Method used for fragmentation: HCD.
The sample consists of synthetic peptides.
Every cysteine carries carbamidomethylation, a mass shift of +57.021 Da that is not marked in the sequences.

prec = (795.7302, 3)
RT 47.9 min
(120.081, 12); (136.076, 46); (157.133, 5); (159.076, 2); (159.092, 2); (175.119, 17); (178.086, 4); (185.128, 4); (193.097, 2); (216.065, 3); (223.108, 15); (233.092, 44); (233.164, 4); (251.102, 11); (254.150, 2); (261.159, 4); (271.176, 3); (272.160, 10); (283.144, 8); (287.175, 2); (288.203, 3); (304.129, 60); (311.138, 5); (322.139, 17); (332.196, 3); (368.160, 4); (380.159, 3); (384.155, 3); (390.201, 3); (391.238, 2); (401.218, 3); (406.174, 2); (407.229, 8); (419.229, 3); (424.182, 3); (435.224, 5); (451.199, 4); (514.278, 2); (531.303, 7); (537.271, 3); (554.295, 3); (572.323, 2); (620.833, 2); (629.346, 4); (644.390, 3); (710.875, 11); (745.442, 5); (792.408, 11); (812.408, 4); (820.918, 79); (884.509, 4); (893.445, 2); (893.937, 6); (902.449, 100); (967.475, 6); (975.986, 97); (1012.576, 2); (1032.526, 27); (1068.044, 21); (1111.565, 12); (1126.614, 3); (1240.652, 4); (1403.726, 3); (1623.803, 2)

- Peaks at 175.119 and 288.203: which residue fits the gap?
  The gap is 113.084, which matches leucine or isoleucine (L/I), residue mass 113.084.

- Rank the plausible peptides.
  YSALFYGYYNNQRTIGWLR (99%)

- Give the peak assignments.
  902.449 -> y14 2+; 975.986 -> y15 2+; 820.918 -> y13 2+; 304.129 -> b3-H2O; 136.076 -> immonium Y; 233.092 -> b2-H2O; 1032.526 -> y16 2+; 1068.044 -> y17 2+; 322.139 -> b3; 175.119 -> y1; 223.108 -> a2; 1111.565 -> y18 2+; 120.081 -> immonium F; 792.408 -> y12 2+; 251.102 -> b2; 710.875 -> y11 2+; 272.160 -> internal SAL; 283.144 -> internal FY-CO; 407.229 -> a4; 531.303 -> y4; 893.937 -> y14-NH3 2+; 967.475 -> y15-NH3 2+; 157.133 -> internal AL-CO; 311.138 -> internal FY; 435.224 -> b4; 745.442 -> y6; 1240.652 -> y10-NH3; 629.346 -> y10 2+; 233.164 -> internal LF-CO; 812.408 -> y13-NH3 2+; 884.509 -> y7-NH3; 185.128 -> internal AL; 368.160 -> internal FYG; 261.159 -> internal LF; 271.176 -> y2-NH3; 288.203 -> y2; 384.155 -> internal YGY; 419.229 -> internal SALF; 644.390 -> y5; 1403.726 -> y11-NH3; 332.196 -> internal ALF; 1126.614 -> y9-NH3; 893.445 -> y14-H2O 2+; 254.150 -> internal SAL-H2O; 1012.576 -> y8-NH3; 159.092 -> immonium W; 159.076 -> internal SA; 1623.803 -> y13-NH3; 620.833 -> y10-NH3 2+; 514.278 -> y4-NH3; 572.323 -> y9 2+